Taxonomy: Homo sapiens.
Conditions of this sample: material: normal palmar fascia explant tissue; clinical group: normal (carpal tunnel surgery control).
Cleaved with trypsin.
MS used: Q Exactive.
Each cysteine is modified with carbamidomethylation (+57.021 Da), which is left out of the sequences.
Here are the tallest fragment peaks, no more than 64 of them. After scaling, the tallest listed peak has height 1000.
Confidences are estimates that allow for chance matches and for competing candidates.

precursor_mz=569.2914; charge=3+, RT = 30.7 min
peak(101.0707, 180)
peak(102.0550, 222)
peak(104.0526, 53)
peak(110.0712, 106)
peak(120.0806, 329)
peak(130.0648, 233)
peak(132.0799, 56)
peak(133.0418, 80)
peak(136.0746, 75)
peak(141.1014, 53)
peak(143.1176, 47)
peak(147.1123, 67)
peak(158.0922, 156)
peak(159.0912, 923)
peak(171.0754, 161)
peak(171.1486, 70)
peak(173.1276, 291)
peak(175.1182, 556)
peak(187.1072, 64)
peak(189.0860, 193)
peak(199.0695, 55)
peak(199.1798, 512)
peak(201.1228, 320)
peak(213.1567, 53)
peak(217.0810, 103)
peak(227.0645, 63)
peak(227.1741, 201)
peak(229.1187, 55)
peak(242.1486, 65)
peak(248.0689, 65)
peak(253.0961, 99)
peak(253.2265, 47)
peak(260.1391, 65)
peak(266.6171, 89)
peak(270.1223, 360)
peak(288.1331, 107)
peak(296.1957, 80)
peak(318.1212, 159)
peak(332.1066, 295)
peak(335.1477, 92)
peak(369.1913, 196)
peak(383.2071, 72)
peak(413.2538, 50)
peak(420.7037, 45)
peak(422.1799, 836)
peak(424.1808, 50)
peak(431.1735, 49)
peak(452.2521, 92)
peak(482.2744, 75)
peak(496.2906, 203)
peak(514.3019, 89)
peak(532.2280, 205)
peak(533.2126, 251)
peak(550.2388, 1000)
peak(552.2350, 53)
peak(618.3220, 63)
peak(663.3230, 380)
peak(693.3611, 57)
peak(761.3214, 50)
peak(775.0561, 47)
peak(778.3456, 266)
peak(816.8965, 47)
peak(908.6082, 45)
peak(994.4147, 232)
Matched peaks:
mz,ion
175.1182,y(1)+ +R
335.1477,y(2)+ +C
422.1799,y(3)+ +S
550.2388,y(4)+ +Q
663.3230,y(5)+ +I
778.3456,y(6)+ +D
994.4147,y(8)+ +SE
227.1741,b(2)+ +LL
413.2538,b(3)+ +W
514.3019,b(4)+ +T
158.0922,y(1)-NH3+
318.1212,y(2)-NH3+
532.2280,y(4)-H2O+
533.2126,y(4)-NH3+
266.6171,y(4)-H2O++
761.3214,y(6)-NH3+
496.2906,b(4)-H2O+
199.1798,a(2)+
173.1276,internal TV-CO
187.1072,internal VS
189.0860,internal SE-CO
199.0695,internal SE-H2O
201.1228,internal TV
217.0810,internal SE
229.1187,internal DI
242.1486,internal IQ
248.0689,internal SC
260.1391,internal WT-CO
270.1223,internal WT-H2O
288.1331,internal WT
332.1066,internal SED
431.1735,internal VSED
101.0707,imm(Q)
102.0550,imm(E)
133.0418,imm(C(cam))
159.0912,imm(W)
Hits:
1) LLWTVVSEDIQSCR, secure, 99%
Mods: only the fixed ones
Bond coverage: 10 of 13
Source protein: Titin (TTN, Q8WZ42)
Residues: 21444-21457
Organism: Homo sapiens
Neutral mass: 1704.852 Da